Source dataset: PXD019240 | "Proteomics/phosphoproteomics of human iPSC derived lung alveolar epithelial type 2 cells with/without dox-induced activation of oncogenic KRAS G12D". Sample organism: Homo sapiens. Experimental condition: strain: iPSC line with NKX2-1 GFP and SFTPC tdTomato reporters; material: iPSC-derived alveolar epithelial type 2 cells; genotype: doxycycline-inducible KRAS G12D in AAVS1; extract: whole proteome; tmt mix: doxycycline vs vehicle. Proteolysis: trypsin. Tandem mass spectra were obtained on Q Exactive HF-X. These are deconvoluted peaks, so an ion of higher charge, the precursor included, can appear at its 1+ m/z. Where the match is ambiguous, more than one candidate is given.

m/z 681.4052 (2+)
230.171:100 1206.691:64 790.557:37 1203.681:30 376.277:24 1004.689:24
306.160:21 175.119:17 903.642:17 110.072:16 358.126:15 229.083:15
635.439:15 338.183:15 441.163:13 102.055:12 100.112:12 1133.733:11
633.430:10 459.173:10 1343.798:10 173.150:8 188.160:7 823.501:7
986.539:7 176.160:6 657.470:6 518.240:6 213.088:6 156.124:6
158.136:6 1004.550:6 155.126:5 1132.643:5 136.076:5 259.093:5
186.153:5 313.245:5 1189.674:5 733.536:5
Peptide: (+42.01)-GEETIGK(+229.16)K(+229.16)
Assignment confidence: almost certain, 99%
PTMs: acetylation on the N-terminus, a TMT 6/10/11-plex tag on K7 and a TMT 6/10/11-plex tag on K8; Elemental formula: C54[13C]8H106N12[15N]2O19; Calculated mass: 1360.7968 Da; Precursor error: -0.7 ppm; From protein: Isoform 3 of SH3 domain-containing kinase-binding protein 1 (SH3KBP1, Q96B97-3); Protein positions: 2-9; Residues whose order the peaks leave open: G1-E2
Matched peaks: 102.06 (Imm-E) | 229.08 (b2) | 230.17 (tag ion) | 358.13 (b3) | 376.28 (y1) | 441.16 (b4-H2O) | 459.17 (b4) | 733.54 (y2) | 790.56 (y3) | 903.64 (y4) | 986.54 (b7) | 1004.69 (y5) | 1133.73 (y6)